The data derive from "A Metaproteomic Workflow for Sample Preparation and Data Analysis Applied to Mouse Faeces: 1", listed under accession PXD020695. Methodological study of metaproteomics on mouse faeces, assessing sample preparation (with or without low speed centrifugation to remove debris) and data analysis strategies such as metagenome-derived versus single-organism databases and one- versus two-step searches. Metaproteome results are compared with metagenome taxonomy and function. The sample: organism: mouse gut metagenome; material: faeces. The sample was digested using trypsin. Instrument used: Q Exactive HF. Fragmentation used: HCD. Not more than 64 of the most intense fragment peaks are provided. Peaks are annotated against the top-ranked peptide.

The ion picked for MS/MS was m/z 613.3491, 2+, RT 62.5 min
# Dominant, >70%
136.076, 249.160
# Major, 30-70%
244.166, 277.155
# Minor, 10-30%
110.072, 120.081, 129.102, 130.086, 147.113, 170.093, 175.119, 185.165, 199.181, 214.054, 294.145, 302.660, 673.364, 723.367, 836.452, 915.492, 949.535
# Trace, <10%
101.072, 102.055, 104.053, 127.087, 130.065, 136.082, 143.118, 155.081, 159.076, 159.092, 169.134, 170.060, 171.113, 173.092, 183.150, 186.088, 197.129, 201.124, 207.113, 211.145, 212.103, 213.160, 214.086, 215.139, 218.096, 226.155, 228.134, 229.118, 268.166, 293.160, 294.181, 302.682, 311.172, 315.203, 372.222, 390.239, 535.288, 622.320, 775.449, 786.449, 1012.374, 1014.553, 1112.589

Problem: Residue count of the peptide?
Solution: The peptide is 11 residues long.

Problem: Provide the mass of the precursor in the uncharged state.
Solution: The expression (m/z − 1.00728) × 2 evaluates to 1224.684 Da.

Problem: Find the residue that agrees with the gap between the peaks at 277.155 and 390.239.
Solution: It works out to 113.084, which fits leucine or isoleucine (L/I) (residue mass 113.084).

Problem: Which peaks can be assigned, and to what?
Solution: {"136.076": "Y immonium", "249.160": "a2", "277.155": "b2", "244.166": "y2", "147.113": "y1", "129.102": "y1-H2O", "723.367": "y7", "836.452": "y8", "949.535": "y9", "130.086": "y1-NH3", "302.660": "y6-H2O^2", "390.239": "b3", "622.320": "y6", "226.155": "y2-H2O", "372.222": "y4", "535.288": "y5", "197.129": "LT-H2O internal", "215.139": "LT internal", "315.203": "y3", "1112.589": "y10"}

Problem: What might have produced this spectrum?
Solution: IYILTSYGAPK
Match confidence: 0.99
Runners-up: n/a